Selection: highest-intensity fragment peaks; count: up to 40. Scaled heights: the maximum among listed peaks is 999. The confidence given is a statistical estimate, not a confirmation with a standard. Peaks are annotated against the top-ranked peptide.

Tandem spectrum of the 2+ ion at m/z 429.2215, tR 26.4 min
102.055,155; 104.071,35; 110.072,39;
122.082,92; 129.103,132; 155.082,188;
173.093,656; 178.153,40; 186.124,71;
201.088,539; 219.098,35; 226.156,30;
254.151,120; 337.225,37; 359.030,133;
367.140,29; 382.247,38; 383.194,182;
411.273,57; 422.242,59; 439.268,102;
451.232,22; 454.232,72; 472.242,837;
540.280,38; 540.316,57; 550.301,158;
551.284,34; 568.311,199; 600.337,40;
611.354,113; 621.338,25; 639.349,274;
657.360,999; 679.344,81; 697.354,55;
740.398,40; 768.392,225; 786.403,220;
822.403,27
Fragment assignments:
ion	m/z
imm. E	102.055
int. PG	155.082
a2	173.093
int. GK	186.124
b2	201.088
y2	219.098
int. KP	226.156
int. PGV	254.151
int. KPGV	382.247
int. PGVE	383.194
y5-H2O	454.232
y5	472.242
b6	540.280
y6	600.337
a7	611.354
b7-H2O	621.338
b7	639.349
y7	657.360
a8	740.398
b8	768.392
y8	786.403
Proposed peptides:
#1 AEGKPGVEA (prob. 99%)
Mods: none
Bonds covered: 7 of 8
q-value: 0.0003
Protein: Next to BRCA1 gene 1 protein (NBR1, Q14596)
Protein positions: 764-772
Taxon: Homo sapiens
Measured neutral mass: 856.428 Da

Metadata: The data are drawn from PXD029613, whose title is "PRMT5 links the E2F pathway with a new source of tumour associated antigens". Species of origin: Homo sapiens. Immunopeptidomics of HLA class I peptides from HCT116 colon cancer cells treated with the PRMT5 inhibitor T1-44 or DMSO vehicle. The aim is to find retained-intron-derived peptides presented on MHC class I after PRMT5 inhibition. Recorded for this sample: strain: HCT116; material: colon cancer cells. No protease was added before measurement. Instrument: Orbitrap Fusion Lumos.